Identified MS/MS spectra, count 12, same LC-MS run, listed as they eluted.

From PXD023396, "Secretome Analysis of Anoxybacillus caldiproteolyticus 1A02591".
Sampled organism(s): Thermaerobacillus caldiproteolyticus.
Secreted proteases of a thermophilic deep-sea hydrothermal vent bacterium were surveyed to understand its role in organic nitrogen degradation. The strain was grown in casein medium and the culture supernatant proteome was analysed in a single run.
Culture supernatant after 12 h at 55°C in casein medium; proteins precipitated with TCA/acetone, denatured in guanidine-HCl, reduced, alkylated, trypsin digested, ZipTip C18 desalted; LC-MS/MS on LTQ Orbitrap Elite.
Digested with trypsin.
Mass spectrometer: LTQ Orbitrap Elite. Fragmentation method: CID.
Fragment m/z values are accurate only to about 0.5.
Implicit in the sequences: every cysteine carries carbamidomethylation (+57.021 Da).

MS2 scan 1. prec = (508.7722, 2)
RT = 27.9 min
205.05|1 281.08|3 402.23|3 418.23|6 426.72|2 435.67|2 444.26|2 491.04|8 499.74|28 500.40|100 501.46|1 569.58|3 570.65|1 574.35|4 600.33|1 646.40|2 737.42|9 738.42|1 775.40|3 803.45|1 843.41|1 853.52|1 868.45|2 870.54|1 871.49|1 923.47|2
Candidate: QLELDRDK
Confidence in the match: secure, 99%
Mods: none | Molecular formula: C42H73N13O16 | Theoretical neutral mass: 1015.5298 Da | Mass error: +0.0 ppm | Bonds covered: 2 of 7 | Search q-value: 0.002
Fragment annotation: 418.23 y3, 775.40 y6, 737.42 b6-H2O, 499.74 prec-H2O++

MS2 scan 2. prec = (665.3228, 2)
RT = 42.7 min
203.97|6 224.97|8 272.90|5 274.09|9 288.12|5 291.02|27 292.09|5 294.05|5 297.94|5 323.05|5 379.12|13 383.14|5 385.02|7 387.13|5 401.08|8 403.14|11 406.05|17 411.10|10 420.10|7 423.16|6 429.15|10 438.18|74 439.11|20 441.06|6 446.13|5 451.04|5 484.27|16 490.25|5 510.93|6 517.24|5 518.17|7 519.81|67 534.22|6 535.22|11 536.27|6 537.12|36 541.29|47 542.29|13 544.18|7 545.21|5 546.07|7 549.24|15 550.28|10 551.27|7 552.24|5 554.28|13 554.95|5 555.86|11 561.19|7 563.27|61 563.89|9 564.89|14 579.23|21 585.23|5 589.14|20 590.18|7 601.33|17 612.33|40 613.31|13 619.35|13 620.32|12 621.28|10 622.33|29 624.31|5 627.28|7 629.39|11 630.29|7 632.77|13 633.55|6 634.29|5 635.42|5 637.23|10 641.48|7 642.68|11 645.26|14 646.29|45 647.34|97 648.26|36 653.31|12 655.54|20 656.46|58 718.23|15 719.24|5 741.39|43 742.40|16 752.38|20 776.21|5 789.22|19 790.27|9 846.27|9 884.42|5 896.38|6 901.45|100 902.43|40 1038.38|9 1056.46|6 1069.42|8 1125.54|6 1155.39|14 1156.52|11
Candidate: GFSHCEAGPLVR
Confidence in the match: secure, 99%
Mods: only the fixed ones | Molecular formula: C57H88N18O17S | Theoretical neutral mass: 1328.6296 Da | Mass error: +1.1 ppm | Bonds covered: 10 of 11 | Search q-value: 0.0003
Fragment annotation: 387.13 y3, 484.27 y4, 541.29 y5, 612.33 y6, 741.39 y7, 901.45 y8, 519.81 y9++, 1125.54 y10, 563.27 y10++, 292.09 b3, 429.15 b4, 589.14 b5, 718.23 b6, 789.22 b7, 846.27 b8, 1056.46 b10, 1155.39 b11, 884.42 y8-NH3, 411.10 b4-H2O, 401.08 a4, 561.19 a5, 274.09 y2 or b3-H2O, 1038.38 y9 or b10-H2O, 656.46 prec-H2O++, 542.29 y5 iso1, 590.18 b5 iso1, 613.31 y6 iso1, 719.24 b6 iso1, 742.40 y7 iso1, 790.27 b7 iso1, 902.43 y8 iso1, 1156.52 b11 iso1

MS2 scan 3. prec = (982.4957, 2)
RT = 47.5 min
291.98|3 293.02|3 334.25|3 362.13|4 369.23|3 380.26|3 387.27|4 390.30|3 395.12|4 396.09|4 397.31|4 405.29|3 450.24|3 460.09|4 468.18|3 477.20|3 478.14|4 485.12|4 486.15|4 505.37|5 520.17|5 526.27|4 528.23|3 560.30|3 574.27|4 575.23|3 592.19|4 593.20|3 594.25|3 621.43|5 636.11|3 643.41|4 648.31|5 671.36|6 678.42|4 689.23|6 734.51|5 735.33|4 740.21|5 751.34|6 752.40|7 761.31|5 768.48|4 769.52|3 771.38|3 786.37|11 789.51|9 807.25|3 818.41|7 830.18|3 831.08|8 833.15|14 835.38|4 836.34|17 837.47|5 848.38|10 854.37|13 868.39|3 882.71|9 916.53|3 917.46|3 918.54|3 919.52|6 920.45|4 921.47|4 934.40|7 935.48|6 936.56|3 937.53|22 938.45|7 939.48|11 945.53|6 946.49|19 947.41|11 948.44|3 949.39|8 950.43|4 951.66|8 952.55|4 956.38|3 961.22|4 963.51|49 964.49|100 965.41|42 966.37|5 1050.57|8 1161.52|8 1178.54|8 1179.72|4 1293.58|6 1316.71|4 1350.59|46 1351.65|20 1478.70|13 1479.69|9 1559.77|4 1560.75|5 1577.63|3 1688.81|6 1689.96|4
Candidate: LSVSVKGDQTTSLQDEEK
Confidence in the match: secure, 99%
Mods: none | Molecular formula: C81H138N22O34 | Theoretical neutral mass: 1962.9746 Da | Mass error: +1.2 ppm | Bonds covered: 15 of 17 | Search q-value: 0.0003
Fragment annotation: 405.29 y3, 520.17 y4, 648.31 y5, 761.31 y6, 848.38 y7, 949.39 y8, 1050.57 y9, 1178.54 y10, 1293.58 y11, 1350.59 y12, 1478.70 y13, 789.51 y14++, 833.15 y15++, 882.71 y16++, 671.36 b7, 786.37 b8, 1316.71 b13, 1688.81 b16, 1161.52 y10-NH3, 1560.75 y14-NH3, 369.23 b4-H2O, 468.18 b5-H2O, 768.48 b8-H2O, 643.41 a7, 950.43 y8 iso1, 1179.72 y10 iso1, 1351.65 y12 iso1, 1479.69 y13 iso1, 1689.96 b16 iso1

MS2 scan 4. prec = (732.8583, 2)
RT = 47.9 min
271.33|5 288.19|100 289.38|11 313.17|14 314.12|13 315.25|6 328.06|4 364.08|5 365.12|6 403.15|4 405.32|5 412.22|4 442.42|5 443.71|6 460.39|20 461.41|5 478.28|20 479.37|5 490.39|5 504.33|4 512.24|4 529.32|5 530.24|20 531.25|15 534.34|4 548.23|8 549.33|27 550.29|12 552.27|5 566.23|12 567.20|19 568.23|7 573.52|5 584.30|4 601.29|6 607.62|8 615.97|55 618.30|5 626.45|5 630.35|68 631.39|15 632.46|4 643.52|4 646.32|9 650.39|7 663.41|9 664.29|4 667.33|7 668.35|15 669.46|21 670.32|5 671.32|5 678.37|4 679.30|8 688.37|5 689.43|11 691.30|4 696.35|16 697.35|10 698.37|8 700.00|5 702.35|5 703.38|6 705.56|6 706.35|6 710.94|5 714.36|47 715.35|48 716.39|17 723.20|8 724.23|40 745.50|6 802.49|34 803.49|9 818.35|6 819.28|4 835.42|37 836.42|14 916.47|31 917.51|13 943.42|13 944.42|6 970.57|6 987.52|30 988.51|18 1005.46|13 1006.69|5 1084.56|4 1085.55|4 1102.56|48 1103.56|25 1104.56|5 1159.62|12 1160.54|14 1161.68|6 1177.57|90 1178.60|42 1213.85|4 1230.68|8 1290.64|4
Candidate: SFKDANGDGIGDIR
Confidence in the match: secure, 99%
Mods: none | Molecular formula: C61H97N19O23 | Theoretical neutral mass: 1463.7005 Da | Mass error: +1.1 ppm | Bonds covered: 12 of 13 | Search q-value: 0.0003
Fragment annotation: 288.19 y2, 460.39 y4, 573.52 y5, 630.35 y6, 745.50 y7, 802.49 y8, 916.47 y9, 987.52 y10, 1102.56 y11, 1230.68 y12, 615.97 y12++, 689.43 y13++, 478.28 b4, 549.33 b5, 663.41 b6, 835.42 b8, 1005.46 b10, 1177.57 b12, 1290.64 b13, 970.57 y10-NH3, 1084.56 y11-H2O, 646.32 b6-NH3, 702.35 b7-H2O, 703.38 b7-NH3, 818.35 b8-NH3, 1159.62 b12-H2O, 1160.54 b12-NH3, 724.23 prec-H2O++, 461.41 y4 iso1, 479.37 b4 iso1, 550.29 b5 iso1, 631.39 y6 iso1, 664.29 b6 iso1, 803.49 y8 iso1, 836.42 b8 iso1, 917.51 y9 iso1, 1103.56 y11 iso1, 1161.68 b12-NH3 iso1, 1178.60 b12 iso1

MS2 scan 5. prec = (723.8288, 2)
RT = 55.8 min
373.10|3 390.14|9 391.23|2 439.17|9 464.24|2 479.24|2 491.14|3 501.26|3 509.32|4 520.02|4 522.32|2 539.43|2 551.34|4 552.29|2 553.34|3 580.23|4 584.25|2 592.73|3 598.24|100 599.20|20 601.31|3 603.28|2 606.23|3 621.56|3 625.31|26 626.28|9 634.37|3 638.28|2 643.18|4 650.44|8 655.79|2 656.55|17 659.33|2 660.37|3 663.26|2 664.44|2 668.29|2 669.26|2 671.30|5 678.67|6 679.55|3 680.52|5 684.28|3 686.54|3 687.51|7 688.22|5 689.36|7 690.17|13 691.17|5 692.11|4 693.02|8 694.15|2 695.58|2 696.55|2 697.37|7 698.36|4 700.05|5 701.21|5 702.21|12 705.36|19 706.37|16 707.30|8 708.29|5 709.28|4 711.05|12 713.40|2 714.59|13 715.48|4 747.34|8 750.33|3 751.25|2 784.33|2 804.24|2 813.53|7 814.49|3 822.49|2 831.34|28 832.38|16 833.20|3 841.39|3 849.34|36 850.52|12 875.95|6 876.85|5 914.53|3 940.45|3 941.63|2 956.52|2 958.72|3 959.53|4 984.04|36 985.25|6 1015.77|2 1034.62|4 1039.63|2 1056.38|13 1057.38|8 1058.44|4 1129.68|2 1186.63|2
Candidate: FLDDDGSVPPGDGR
Confidence in the match: secure, 99%
Mods: none | Molecular formula: C61H91N17O24 | Theoretical neutral mass: 1445.6423 Da | Mass error: +0.5 ppm | Bonds covered: 7 of 13 | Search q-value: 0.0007
Fragment annotation: 501.26 y5, 598.24 y6, 697.37 y7, 784.33 y8, 841.39 y9, 956.52 y10, 650.44 y13++, 491.14 b4, 606.23 b5, 663.26 b6, 750.33 b7, 849.34 b8, 831.34 b8-H2O, 714.59 prec-H2O++, 599.20 y6 iso1, 832.38 b8-H2O iso1, 850.52 b8 iso1

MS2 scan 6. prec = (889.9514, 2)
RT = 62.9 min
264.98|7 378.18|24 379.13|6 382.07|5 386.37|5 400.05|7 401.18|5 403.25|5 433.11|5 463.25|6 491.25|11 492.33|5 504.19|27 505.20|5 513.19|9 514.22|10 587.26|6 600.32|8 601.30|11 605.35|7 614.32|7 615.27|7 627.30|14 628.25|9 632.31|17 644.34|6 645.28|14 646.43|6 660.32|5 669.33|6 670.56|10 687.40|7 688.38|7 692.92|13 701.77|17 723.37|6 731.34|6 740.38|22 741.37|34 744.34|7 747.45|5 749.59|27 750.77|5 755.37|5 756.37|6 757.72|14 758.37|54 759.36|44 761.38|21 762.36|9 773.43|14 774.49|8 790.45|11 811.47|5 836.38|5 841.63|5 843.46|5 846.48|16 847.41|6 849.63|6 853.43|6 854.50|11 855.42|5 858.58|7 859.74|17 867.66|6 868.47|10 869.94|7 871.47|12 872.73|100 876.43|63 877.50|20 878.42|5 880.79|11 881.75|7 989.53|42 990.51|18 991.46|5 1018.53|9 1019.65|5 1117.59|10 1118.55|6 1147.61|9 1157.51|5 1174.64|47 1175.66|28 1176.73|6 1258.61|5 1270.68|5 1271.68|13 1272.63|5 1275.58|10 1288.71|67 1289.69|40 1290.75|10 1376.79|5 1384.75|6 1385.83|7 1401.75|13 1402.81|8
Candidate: TYLINGQLDEQTQQK
Confidence in the match: secure, 99%
Mods: none | Molecular formula: C76H123N21O28 | Theoretical neutral mass: 1777.8846 Da | Mass error: +2.0 ppm | Bonds covered: 11 of 14 | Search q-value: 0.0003
Fragment annotation: 403.25 y3, 504.19 y4, 632.31 y5, 761.38 y6, 876.43 y7, 989.53 y8, 1117.59 y9, 1174.64 y10, 1288.71 y11, 1401.75 y12, 758.37 y13++, 378.18 b3, 491.25 b4, 605.35 b5, 790.45 b7, 1018.53 b9, 1147.61 b10, 1275.58 b11, 1376.79 b12, 614.32 y5-H2O, 615.27 y5-NH3, 744.34 y6-NH3, 1157.51 y10-NH3, 1270.68 y11-H2O, 1271.68 y11-NH3, 1384.75 y12-NH3, 587.26 b5-H2O, 644.34 b6-H2O, 773.43 b7-NH3, 1258.61 b11-NH3, 463.25 a4, 645.28 b6-NH3 or y11++, 880.79 prec-H2O++, 379.13 b3 iso1, 505.20 y4 iso1, 762.36 y6 iso1, 774.49 b7-NH3 iso1, 877.50 y7 iso1, 990.51 y8 iso1, 1019.65 b9 iso1, 1118.55 y9 iso1, 1175.66 y10 iso1, 1272.63 y11-NH3 iso1, 1289.69 y11 iso1, 1402.81 y12 iso1

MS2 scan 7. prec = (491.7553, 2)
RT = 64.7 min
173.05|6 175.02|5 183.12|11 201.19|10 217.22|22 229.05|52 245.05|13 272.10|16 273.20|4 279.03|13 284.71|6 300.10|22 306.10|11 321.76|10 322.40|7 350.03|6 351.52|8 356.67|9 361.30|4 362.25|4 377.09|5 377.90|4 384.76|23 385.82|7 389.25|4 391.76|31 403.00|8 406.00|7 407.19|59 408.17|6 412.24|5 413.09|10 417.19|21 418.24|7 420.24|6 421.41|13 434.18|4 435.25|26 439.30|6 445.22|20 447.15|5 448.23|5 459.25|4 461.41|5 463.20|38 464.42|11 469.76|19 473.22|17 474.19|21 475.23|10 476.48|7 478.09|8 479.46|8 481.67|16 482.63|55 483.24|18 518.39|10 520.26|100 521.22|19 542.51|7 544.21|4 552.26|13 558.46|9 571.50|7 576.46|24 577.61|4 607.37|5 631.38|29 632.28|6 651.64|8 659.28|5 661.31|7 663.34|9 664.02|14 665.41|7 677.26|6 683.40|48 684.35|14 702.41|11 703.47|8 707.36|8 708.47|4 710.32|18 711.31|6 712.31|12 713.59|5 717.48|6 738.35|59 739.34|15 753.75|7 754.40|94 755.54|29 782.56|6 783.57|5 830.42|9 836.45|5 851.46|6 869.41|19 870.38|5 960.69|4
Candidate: LDAYITMR
Confidence in the match: secure, 99%
Mods: none | Molecular formula: C43H71N11O13S | Theoretical neutral mass: 981.4954 Da | Mass error: +0.7 ppm | Bonds covered: 7 of 7 | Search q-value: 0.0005
Fragment annotation: 175.02 y1, 306.10 y2, 407.19 y3, 520.26 y4, 683.40 y5, 754.40 y6, 869.41 y7, 229.05 b2, 300.10 b3, 463.20 b4, 677.26 b6, 389.25 y3-H2O, 665.41 y5-H2O, 851.46 y7-H2O, 445.22 b4-H2O, 659.28 b6-H2O, 201.19 a2, 272.10 a3, 435.25 y7++ or a4, 482.63 prec-H2O++, 408.17 y3 iso1, 521.22 y4 iso1, 684.35 y5 iso1, 755.54 y6 iso1, 870.38 y7 iso1

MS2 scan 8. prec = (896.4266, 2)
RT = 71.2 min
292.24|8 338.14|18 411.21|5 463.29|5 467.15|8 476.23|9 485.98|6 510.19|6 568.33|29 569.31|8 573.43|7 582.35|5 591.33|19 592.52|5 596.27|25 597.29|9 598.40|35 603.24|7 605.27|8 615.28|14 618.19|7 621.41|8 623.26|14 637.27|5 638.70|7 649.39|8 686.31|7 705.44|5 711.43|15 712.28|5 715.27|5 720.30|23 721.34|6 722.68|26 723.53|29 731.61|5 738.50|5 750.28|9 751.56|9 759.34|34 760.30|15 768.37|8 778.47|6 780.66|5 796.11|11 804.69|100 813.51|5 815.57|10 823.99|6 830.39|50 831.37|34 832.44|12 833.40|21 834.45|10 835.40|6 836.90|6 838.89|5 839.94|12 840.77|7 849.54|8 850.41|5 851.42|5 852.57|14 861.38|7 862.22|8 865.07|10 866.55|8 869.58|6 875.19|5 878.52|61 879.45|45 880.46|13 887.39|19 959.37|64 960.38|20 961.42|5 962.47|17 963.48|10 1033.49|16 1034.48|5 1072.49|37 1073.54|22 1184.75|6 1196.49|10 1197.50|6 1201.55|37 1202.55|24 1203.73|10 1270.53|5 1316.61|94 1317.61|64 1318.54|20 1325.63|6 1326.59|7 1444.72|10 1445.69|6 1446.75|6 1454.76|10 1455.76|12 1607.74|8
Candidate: IAYKDELEAYEEYR
Confidence in the match: secure, 99%
Mods: none | Molecular formula: C81H118N18O28 | Theoretical neutral mass: 1790.8363 Da | Mass error: +1.3 ppm | Bonds covered: 12 of 13 | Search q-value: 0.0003
Fragment annotation: 338.14 y2, 467.15 y3, 596.27 y4, 759.34 y5, 830.39 y6, 959.37 y7, 1072.49 y8, 1201.55 y9, 1316.61 y10, 1444.72 y11, 1607.74 y12, 804.69 y12++, 839.94 y13++, 476.23 b4, 591.33 b5, 720.30 b6, 833.40 b7, 962.47 b8, 1033.49 b9, 1196.49 b10, 1325.63 b11, 1454.76 b12, 573.43 b5-H2O, 887.39 prec-H2O++, 592.52 b5 iso1, 597.29 y4 iso1, 721.34 b6 iso1, 760.30 y5 iso1, 831.37 y6 iso1, 834.45 b7 iso1, 960.38 y7 iso1, 963.48 b8 iso1, 1034.48 b9 iso1, 1073.54 y8 iso1, 1197.50 b10 iso1, 1202.55 y9 iso1, 1317.61 y10 iso1, 1445.69 y11 iso1

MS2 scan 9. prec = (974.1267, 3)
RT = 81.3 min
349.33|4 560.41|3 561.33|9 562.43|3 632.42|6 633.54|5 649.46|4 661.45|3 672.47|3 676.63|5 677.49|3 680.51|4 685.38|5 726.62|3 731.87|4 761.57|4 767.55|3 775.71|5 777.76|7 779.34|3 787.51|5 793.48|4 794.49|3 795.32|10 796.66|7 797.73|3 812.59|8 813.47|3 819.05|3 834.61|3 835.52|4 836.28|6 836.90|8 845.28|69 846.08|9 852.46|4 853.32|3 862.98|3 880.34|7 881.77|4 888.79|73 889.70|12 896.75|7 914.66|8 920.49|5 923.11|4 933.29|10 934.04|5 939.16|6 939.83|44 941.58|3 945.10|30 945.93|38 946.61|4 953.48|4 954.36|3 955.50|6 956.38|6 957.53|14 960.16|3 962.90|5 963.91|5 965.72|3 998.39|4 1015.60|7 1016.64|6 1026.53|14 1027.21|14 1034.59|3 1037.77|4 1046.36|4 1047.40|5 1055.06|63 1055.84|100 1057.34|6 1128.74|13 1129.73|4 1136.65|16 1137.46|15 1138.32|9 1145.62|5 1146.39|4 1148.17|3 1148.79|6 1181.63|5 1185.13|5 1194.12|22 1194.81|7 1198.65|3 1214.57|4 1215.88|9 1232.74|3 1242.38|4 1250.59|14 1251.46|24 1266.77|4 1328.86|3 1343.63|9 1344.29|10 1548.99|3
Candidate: YAGENNYGYLSPEMENNAKVDLVTTK
Confidence in the match: secure, 99%
Mods: none | Molecular formula: C127H194N32O45S | Theoretical neutral mass: 2919.3597 Da | Mass error: -0.5 ppm | Bonds covered: 11 of 25 | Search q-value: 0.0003
Fragment annotation: 349.33 y3, 561.33 y5, 731.87 y13++, 845.28 y15++, 888.79 y16++, 945.10 y17++, 1026.53 y18++, 1055.06 y19++, 1136.65 y20++, 1250.59 y22++, 1343.63 y24++, 1145.62 b10, 957.53 y9-NH3, 795.32 b14++ or b7-NH3, 562.43 y5 iso1

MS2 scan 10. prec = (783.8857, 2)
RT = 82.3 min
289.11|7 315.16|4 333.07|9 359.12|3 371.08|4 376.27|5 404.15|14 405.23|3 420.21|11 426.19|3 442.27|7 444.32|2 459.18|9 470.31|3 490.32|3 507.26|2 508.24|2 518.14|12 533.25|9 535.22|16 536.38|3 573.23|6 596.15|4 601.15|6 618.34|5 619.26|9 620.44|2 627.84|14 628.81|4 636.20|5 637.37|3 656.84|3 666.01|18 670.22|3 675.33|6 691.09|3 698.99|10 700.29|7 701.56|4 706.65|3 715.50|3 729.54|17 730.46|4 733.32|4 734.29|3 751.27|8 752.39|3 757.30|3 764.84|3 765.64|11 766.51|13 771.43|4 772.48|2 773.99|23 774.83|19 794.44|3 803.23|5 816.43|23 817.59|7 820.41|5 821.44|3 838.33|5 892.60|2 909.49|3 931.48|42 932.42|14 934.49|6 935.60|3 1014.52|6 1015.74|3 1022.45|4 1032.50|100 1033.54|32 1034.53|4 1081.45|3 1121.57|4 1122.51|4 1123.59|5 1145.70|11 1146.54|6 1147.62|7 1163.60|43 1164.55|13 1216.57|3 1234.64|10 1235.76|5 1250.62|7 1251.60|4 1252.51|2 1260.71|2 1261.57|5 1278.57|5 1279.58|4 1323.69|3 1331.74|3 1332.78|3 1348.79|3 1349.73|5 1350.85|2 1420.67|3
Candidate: FANAMTDSPVLMAAK
Confidence in the match: secure, 99%
Mods: none | Molecular formula: C68H111N17O21S2 | Theoretical neutral mass: 1565.7582 Da | Mass error: -0.9 ppm | Bonds covered: 11 of 14 | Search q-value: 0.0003
Fragment annotation: 289.11 y3, 420.21 y4, 533.25 y5, 729.54 y7, 816.43 y8, 931.48 y9, 1032.50 y10, 1163.60 y11, 1234.64 y12, 333.07 b3, 404.15 b4, 535.22 b5, 636.20 b6, 751.27 b7, 838.33 b8, 1147.62 b11, 1278.57 b12, 1349.73 b13, 1420.67 b14, 1014.52 y10-H2O, 1216.57 y12-H2O, 666.01 y13-H2O++, 315.16 b3-H2O, 518.14 b5-NH3, 618.34 b6-H2O, 619.26 b6-NH3, 733.32 b7-H2O, 1261.57 b12-NH3, 376.27 a4, 507.26 a5, 405.23 b4 iso1, 536.38 b5 iso1, 620.44 b6-NH3 iso1, 730.46 y7 iso1, 752.39 b7 iso1, 817.59 y8 iso1, 932.42 y9 iso1, 1033.54 y10 iso1, 1164.55 y11 iso1, 1235.76 y12 iso1, 1279.58 b12 iso1, 1350.85 b13 iso1

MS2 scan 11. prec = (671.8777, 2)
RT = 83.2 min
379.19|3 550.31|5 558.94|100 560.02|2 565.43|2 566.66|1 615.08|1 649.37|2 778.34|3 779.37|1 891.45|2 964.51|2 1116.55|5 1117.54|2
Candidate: ILPQLENGVGFR
Confidence in the match: secure, 99%
Mods: none | Molecular formula: C61H99N17O17 | Theoretical neutral mass: 1341.7405 Da | Mass error: +0.3 ppm | Bonds covered: 3 of 11 | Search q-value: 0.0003
Fragment annotation: 379.19 y3, 778.34 y7, 1116.55 y10, 558.94 y10++, 964.51 b9, 779.37 y7 iso1, 1117.54 y10 iso1

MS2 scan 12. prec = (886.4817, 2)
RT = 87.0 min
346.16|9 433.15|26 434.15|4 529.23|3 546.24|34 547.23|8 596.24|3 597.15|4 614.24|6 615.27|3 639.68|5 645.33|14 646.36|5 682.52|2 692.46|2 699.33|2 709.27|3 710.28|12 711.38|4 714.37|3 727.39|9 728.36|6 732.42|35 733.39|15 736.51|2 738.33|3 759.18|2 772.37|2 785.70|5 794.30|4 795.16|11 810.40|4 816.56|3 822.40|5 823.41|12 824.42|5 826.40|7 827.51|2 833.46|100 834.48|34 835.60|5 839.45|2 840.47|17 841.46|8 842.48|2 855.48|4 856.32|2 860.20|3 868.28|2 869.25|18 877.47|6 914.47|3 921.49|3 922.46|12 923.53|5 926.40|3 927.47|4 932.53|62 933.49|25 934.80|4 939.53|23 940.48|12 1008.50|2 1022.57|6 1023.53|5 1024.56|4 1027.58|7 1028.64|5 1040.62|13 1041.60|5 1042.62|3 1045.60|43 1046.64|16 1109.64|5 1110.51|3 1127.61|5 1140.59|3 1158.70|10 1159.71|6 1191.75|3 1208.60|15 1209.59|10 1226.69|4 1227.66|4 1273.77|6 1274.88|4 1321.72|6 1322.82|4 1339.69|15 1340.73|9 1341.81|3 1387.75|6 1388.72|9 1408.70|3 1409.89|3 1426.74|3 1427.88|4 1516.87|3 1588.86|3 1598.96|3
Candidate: AIAENDLLVTSVLSGNR
Confidence in the match: secure, 99%
Mods: none | Molecular formula: C75H130N22O27 | Theoretical neutral mass: 1770.9476 Da | Mass error: +0.7 ppm | Bonds covered: 12 of 16 | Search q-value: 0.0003
Fragment annotation: 346.16 y3, 433.15 y4, 546.24 y5, 645.33 y6, 732.42 y7, 833.46 y8, 932.53 y9, 1045.60 y10, 1158.70 y11, 1273.77 y12, 1387.75 y13, 1516.87 y14, 614.24 b6, 727.39 b7, 840.47 b8, 939.53 b9, 1040.62 b10, 1127.61 b11, 1226.69 b12, 1339.69 b13, 1426.74 b14, 714.37 y7-H2O, 914.47 y9-H2O, 1027.58 y10-H2O, 1140.59 y11-H2O, 596.24 b6-H2O, 710.28 b7-NH3, 822.40 b8-H2O, 823.41 b8-NH3, 921.49 b9-H2O, 922.46 b9-NH3, 1022.57 b10-H2O, 1109.64 b11-H2O, 1208.60 b12-H2O, 1321.72 b13-H2O, 1408.70 b14-H2O, 699.33 a7, 434.15 y4 iso1, 547.23 y5 iso1, 615.27 b6 iso1, 646.36 y6 iso1, 711.38 b7-NH3 iso1, 733.39 y7 iso1, 824.42 b8-NH3 iso1, 834.48 y8 iso1, 841.46 b8 iso1, 923.53 b9-NH3 iso1, 933.49 y9 iso1, 940.48 b9 iso1, 1041.60 b10 iso1, 1046.64 y10 iso1, 1159.71 y11 iso1, 1209.59 b12-H2O iso1, 1227.66 b12 iso1, 1274.88 y12 iso1, 1340.73 b13 iso1